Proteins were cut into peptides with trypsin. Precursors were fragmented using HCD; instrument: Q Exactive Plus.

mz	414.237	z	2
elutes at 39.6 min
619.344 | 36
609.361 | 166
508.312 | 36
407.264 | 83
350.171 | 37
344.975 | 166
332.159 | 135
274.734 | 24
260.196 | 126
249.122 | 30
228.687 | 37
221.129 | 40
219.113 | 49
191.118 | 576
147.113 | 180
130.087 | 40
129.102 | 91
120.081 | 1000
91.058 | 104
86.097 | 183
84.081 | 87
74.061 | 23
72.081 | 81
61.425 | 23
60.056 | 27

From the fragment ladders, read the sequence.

Charge 2+ and m/z 414.237 put the neutral mass of the precursor at 826.459 Da.

y ladder, read from the C-terminal end, beginning with water plus a proton (19.018):
y1 147.113: +128.095 = K
y2 260.196: +113.083 = L/I
y3 407.264: +147.068 = F
y4 508.312: +101.048 = T
y5 609.361: +101.049 = T
Difference between MH+ and the last y ion: 218.11 = possibly A + F (order not shown)

Combined: <gap 218.11>TTFLK. These steps give only the mass of each gap. Mass does not tell L from I, so L stands for either.

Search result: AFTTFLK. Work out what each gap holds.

218.11 = AF (calculated 218.106)
Whole peptide: calculated 826.459 Da, measured 826.459.

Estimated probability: 0.99
Annotated peaks: 74.061 immonium T | 84.081 immonium K-NH3 | 86.097 immonium L/I | 120.081 immonium F | 129.102 y1-H2O | 130.087 y1-NH3 | 147.113 y1 | 191.118 a2 | 219.113 b2 | 221.129 internal FT-CO | 249.122 internal FT | 260.196 y2 | 332.159 internal FTT-H2O | 350.171 internal FTT | 407.264 y3 | 508.312 y4 | 609.361 y5